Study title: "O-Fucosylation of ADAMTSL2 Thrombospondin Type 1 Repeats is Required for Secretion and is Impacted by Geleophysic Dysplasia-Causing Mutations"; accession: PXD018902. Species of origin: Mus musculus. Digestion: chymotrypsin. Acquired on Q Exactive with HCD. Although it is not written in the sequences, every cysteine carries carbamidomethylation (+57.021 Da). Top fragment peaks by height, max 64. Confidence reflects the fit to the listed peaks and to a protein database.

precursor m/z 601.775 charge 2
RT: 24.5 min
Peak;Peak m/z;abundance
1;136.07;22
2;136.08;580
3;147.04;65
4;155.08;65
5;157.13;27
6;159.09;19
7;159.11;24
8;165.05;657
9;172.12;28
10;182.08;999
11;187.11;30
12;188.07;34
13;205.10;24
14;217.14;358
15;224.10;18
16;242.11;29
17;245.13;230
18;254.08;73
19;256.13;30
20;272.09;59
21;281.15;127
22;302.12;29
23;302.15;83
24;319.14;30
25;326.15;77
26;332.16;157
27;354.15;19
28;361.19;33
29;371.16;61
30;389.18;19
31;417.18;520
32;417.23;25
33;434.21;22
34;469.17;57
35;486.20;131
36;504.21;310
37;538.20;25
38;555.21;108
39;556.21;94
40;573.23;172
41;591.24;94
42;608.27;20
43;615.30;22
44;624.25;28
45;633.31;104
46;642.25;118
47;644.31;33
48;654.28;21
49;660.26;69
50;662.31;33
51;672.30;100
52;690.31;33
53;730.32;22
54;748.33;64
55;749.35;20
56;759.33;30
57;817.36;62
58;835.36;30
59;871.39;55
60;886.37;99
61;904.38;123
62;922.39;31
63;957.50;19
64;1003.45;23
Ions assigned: y1 182.08, Y immonium 136.08, int(PGFD) 417.18, a2 217.14, int(PGFDS) 504.21, b2 245.13, b3 332.16, y2 281.15, b9-H2O 904.38, b6 633.31, int(PGFDSS) 591.24, int(PGF) 302.15, int(PG) 155.08, b7 748.33, b8-H2O 817.36, y8 871.39, b9 922.39, int(SV) 187.11, b8 835.36, int(SPG) 242.11, int(GF) 205.10, int(SV-CO) 159.11, b10-H2O 1003.45, b7-H2O 730.32, b6-H2O 615.30, int(SPGF) 389.18, int(SPG-H2O) 224.10
Likeliest peptide: MLSPGFDSSVY
Certainty: 99%
Competing matches: none
Calculated monoisotopic mass: 1201.5325 Da
Matched intensity: 63%
Organism: Mus musculus
Precursor neutral mass: 1201.535 Da
Peptide ends: one end was not made by the enzyme
Order not shown by the fragments: M1-L2, P4-F6